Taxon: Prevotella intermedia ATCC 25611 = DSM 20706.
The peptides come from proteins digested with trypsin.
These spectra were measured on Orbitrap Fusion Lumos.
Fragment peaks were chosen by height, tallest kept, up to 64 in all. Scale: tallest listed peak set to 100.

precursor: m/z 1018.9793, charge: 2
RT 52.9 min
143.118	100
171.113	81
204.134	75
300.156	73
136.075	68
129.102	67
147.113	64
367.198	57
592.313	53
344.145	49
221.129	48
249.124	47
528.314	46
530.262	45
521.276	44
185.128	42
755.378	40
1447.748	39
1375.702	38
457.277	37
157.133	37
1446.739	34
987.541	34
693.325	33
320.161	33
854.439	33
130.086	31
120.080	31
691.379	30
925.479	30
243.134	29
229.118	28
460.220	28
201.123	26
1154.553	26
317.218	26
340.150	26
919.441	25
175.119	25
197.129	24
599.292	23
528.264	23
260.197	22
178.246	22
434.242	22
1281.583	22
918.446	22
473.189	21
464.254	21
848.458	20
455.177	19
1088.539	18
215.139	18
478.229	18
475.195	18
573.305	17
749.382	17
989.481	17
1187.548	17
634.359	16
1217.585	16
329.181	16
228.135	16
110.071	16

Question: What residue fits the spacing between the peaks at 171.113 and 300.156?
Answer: Taking the difference yields 129.043, in agreement with glutamate (E), residue mass 129.043.

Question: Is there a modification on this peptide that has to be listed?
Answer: Affirmative: oxidation on M15.

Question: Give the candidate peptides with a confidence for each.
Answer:
1. GIELDDLEYAYYAGM(ox)LGK, confident, 99%

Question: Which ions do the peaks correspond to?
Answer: y_1-H2O = 129.102, y_1-NH3 = 130.086, imm(Y) = 136.075, a_2 = 143.118, y_1 = 147.113, b_2 = 171.113, y_2 = 204.134, b_3 = 300.156, y_3 = 317.218, internal LDD = 344.145, y_5-CH4SO = 457.277, y_4 = 464.254, internal ELDD = 473.189, y_5 = 521.276, b_5 = 528.264, y_6-CH4SO = 528.314, y_6 = 592.313, y_7-CH4SO = 691.379, y_7 = 755.378, y_8-CH4SO = 854.439, y_8 = 918.446, y_9-CH4SO = 925.479, y_9 = 989.481, y_10-CH4SO = 1088.539, y_11-CH4SO = 1217.585, y_11 = 1281.583

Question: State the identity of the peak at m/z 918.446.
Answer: m/z: 918.446 | Ion: y_8 | Description: the last 8 residues (YYAGMLGK), charge 1+

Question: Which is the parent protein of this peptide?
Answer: Uncharacterized protein (CTM46_08640, A0A2D3LLM4), residues 214 to 231; the same sequence is also encoded elsewhere (other genes: 9).

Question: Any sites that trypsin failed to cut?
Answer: No missed cleavages.

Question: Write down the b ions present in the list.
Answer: b2, b3 and b5.